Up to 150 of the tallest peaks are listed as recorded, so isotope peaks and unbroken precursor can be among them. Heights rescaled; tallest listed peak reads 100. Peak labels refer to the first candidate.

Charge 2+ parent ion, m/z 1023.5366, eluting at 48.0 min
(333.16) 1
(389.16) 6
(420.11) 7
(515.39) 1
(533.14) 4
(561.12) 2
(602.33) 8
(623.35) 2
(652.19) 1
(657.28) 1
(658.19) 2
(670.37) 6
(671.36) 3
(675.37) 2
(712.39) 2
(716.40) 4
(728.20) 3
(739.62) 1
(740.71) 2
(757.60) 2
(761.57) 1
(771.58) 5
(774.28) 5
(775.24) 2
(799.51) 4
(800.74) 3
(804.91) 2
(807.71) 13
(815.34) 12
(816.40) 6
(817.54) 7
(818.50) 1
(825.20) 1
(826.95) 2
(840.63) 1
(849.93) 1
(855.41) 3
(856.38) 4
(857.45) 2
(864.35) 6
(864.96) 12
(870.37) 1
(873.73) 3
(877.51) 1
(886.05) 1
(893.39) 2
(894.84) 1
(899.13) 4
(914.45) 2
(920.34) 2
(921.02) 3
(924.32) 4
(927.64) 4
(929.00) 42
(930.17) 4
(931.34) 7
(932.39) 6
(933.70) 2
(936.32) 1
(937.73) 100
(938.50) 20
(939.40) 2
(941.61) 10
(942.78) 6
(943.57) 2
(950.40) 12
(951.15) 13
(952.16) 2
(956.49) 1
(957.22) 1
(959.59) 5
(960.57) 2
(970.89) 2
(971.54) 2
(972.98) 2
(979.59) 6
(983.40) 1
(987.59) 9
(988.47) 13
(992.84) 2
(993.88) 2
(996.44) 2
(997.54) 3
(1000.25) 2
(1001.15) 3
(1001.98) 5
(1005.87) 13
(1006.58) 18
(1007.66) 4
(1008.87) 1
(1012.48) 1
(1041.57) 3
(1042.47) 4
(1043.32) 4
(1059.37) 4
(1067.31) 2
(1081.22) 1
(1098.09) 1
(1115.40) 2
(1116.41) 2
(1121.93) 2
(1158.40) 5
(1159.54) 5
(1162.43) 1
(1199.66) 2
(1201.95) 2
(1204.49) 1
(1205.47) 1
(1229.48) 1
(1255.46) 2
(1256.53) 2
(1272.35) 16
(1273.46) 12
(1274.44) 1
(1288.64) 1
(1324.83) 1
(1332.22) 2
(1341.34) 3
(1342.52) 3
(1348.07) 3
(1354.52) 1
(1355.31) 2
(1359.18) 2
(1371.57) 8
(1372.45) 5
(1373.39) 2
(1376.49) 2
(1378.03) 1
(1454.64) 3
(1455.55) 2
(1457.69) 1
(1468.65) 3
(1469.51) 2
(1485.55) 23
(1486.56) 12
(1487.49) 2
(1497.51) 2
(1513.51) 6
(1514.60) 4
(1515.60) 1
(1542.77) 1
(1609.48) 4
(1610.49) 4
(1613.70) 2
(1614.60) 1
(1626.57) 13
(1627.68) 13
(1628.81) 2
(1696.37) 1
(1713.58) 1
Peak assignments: 420.11: y(3)+ | 670.37: y(5)+ | 931.34: y(7)+ | 1059.37: y(8)+ | 1158.40: y(9)+ | 1272.35: y(10)+ | 1371.57: y(11)+ | 1485.55: y(12)+ | 807.71: y(13)++ | 937.73: y(15)++ | 972.98: y(16)++ | 561.12: b(5)+ | 774.28: b(7)+ | 987.59: b(9)+ | 1513.51: b(13)+ | 1626.57: b(14)+ | 950.40: b(16)++ | 1042.47: y(8)-NH3+ | 1468.65: y(12)-NH3+ | 671.36: y(5)+ isotope | 775.24: b(7)+ isotope | 1159.54: y(9)+ isotope | 1273.46: y(10)+ isotope | 1372.45: y(11)+ isotope | 1469.51: y(12)-NH3+ isotope | 1486.56: y(12)+ isotope | 1514.60: b(13)+ isotope | 1627.68: b(14)+ isotope
Suggested sequence: TAPYKNVNVQNFHISWK (confidence 99%)
Formula: C95H140N26O25
Calculated mass: 2045.0483 Da
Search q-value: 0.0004
Species: Homo sapiens
Neutral mass: 2045.059 Da
Residues the ladder does not order: P3-Y4, N11-F12, S15-W16

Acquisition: Species sampled: Homo sapiens. Conditions of this sample: material: cultured cells; health: colorectal cancer; mixed cell lines: SW480 (non-metastatic) and SW620 (metastatic). For digestion, trypsin was used. The mass spectrometer used for acquisition was LTQ Orbitrap Velos. Low-resolution MS/MS; allow 0.5 m/z on fragment masses.